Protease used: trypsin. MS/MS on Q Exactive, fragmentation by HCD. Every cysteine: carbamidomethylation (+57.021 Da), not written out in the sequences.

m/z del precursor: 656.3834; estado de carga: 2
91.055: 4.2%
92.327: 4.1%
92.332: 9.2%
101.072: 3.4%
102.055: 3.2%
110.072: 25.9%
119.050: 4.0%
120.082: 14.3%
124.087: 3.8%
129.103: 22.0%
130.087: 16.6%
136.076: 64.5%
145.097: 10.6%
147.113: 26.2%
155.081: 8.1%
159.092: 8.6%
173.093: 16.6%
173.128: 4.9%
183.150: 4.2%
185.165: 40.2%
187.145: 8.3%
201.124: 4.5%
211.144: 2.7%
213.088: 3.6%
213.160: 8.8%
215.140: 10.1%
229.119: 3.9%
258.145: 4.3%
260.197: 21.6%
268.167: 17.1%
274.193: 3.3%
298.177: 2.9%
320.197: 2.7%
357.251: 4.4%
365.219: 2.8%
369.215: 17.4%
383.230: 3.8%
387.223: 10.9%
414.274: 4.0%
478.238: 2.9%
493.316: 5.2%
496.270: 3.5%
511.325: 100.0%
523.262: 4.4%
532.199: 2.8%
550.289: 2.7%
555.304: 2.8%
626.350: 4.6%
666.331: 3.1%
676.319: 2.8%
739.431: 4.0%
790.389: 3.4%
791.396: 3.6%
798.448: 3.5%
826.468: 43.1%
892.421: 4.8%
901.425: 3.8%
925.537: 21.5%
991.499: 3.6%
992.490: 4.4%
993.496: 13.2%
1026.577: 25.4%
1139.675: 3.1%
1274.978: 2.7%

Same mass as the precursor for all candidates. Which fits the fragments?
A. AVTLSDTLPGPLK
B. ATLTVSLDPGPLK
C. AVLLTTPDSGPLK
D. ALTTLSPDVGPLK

B, that is, ATLTVSLDPGPLK. Matches (b and y ions) = 5 for A, 13 for B, 4 for C and 7 for D.

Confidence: 99%
Fragment ions:
mz,ion
511.325,y5
826.468,y8
147.113,y1
1026.577,y10
129.103,y1-H2O
260.197,y2
925.537,y9
369.215,b4-H2O
268.167,b3-H2O
130.087,y1-NH3
173.093,b2
387.223,b4
145.097,a2
215.140,internal-TL
187.145,internal-TL-CO
155.081,b2-H2O
173.128,internal-TV-CO
626.350,y6
201.124,internal-TV
357.251,y3
183.150,internal-PL-CO
739.431,y7
414.274,y4
229.119,internal-LD
213.088,internal-DP
1139.675,y11
365.219,internal-PGPL
555.304,b6-H2O
211.144,internal-PL